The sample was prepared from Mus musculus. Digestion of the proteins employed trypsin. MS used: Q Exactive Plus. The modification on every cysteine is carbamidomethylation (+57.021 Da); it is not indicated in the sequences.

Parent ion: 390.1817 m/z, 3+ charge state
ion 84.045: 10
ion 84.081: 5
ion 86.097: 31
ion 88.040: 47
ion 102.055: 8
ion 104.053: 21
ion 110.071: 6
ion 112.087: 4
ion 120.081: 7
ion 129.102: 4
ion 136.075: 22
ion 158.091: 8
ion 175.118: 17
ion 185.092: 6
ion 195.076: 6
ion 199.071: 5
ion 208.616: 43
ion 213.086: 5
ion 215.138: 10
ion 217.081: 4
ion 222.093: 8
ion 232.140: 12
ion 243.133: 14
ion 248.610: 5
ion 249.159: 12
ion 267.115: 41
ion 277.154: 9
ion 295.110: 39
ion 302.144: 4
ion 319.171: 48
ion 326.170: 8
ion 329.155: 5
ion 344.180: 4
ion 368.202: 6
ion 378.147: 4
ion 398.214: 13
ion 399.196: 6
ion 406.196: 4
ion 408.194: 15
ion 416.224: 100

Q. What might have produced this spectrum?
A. {"MYLETDPSGR": "almost certain"}

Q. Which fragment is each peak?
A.
84.045	imm(E-H2O)
86.097	imm(L/I)
88.040	imm(D)
102.055	imm(E)
104.053	imm(M)
112.087	imm(R-NH3)
136.075	imm(Y)
158.091	y1-NH3+
175.118	y1+
185.092	int(PS)
199.071	int(TD-H2O)
208.616	y4++
213.086	int(DP)
215.138	int(LE-CO)
217.081	int(TD)
232.140	y2+
243.133	int(LE)
249.159	int(YL-CO)
267.115	a2+
277.154	int(YL)
295.110	b2+
302.144	y3-NH3+
319.171	y3+
326.170	int(LET-H2O)
344.180	int(LET)
398.214	y4-H2O+
399.196	y4-NH3+
406.196	int(YLE)
408.194	b3+
416.224	y4+

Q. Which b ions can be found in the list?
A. b2 and b3.

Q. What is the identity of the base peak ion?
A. What appears at m/z 416.224 is y4+, namely the last 4 residues (PSGR), charge 1+.